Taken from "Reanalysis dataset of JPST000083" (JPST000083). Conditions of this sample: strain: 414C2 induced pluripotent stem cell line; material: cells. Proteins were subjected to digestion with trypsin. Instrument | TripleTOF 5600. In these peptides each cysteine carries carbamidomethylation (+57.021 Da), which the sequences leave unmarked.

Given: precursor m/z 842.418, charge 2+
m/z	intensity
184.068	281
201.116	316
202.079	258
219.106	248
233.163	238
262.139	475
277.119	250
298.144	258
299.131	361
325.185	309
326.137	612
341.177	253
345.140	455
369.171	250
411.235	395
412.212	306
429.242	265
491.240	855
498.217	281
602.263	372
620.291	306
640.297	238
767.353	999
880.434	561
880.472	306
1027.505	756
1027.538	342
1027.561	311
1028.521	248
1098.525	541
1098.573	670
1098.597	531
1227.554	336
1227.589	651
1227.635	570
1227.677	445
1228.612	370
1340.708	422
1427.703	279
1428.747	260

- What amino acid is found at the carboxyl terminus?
  Lysine, written K.

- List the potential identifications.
  AANSLEAFIFETQDK (99%)

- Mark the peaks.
  - y2, 262.139
- int(TQD), 345.140
- y4, 491.240
- y5, 620.291
- b7-NH3, 640.297
- y6, 767.353
- y7, 880.434
- y8, 1027.505
- y9, 1098.525
- y10, 1227.589
- y12, 1427.703

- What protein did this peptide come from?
  Hypoxia up-regulated protein 1 (HYOU1, Q9Y4L1), residues 739 to 753.